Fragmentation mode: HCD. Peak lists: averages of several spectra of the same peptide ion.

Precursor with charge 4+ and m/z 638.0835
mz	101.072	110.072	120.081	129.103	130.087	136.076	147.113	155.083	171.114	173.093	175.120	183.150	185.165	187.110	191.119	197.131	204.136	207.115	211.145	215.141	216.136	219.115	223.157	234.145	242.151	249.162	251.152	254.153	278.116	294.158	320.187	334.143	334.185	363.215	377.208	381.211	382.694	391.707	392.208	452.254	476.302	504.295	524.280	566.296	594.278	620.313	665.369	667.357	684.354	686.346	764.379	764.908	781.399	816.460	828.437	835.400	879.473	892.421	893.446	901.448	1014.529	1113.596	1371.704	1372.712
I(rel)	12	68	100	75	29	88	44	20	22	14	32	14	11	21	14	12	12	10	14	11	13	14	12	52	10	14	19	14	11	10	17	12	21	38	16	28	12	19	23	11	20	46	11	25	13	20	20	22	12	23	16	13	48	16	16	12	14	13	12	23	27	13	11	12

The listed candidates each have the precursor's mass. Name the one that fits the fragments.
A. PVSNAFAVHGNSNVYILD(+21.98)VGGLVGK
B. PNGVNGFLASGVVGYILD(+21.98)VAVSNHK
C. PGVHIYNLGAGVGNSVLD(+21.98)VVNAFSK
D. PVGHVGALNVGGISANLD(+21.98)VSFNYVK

C. Match counts for b and y ions: 4 for A, 5 for B, 20 for C and 4 for D.

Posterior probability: 0.99
Peak assignments: 120.081 (immonium F) | 136.076 (immonium Y) | 129.103 (y1-H2O) | 110.072 (immonium H) | 234.145 (y2) | 781.399 (b7) | 504.295 (b5) | 147.113 (y1) | 363.215 (y3-H2O) | 130.087 (y1-NH3) | 381.211 (y3) | 1014.529 (y9) | 566.296 (y5) | 686.346 (y13++) | 901.448 (y8) | 667.357 (b6) | 171.114 (int(LG)) | 187.110 (b4-H2O++) | 334.185 (b6++) | 476.302 (a5) | 155.083 (b2) | 665.369 (y6) | 251.152 (int(HI)) | 828.437 (y17++) | 764.379 (y15++) | 219.115 (int(AF)) | 254.153 (b3) | 191.119 (int(AF-CO)) | 1113.596 (y10) | 216.136 (y2-H2O) | 893.446 (b18++) | 382.694 (b7-NH3++) | 1372.712 (y13 isotope) | 223.157 (int(HI-CO)) | 278.116 (int(YN)) | 452.254 (y4) | 1371.704 (y13) | 242.151 (int(LGA)) | 294.158 (int(GVH))